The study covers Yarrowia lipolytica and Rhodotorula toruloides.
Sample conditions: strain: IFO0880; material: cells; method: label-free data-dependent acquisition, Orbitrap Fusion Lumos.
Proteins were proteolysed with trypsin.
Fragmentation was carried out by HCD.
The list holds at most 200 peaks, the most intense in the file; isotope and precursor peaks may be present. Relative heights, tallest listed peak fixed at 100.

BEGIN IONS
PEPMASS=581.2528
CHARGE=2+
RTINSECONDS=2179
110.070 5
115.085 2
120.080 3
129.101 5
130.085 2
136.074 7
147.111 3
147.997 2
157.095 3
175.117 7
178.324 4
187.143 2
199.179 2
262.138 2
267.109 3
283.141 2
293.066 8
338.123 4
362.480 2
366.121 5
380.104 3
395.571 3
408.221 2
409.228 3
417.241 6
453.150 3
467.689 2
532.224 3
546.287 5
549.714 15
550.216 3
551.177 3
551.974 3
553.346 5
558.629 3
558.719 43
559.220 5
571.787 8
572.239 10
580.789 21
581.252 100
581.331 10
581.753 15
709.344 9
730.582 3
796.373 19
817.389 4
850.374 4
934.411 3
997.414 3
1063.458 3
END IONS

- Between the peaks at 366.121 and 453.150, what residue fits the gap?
  That is a gap of 87.029, so it matches serine (S) (residue mass 87.032).

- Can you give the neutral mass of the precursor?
  Result 1160.491 Da; calc: (m/z − 1.00728) × 2.

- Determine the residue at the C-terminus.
  Arginine, written R.

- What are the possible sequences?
  C[Nethylmaleimide]HSYELER
How sure: 99%
Not ruled out: n/a

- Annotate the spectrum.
  imm H (110.070), imm Y (136.074), y1 (175.117), a2 (338.123), b2 (366.121), y3 (417.241), b3 (453.150), y4 (546.287), prec-H2O^2 (572.239), prec^2 (581.252), prec^2+i (581.753), y5 (709.344), y6 (796.373)

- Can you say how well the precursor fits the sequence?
  Against the calculated m/z of 581.2533, the error is -0.9 ppm.

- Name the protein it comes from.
  BZIP domain-containing protein (AAT19DRAFT_14767, A0A2T0A8T0, Rhodotorula toruloides), residues 298 to 305 (other genes whose proteins hold it: 2).

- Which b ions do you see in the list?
  b2 and b3.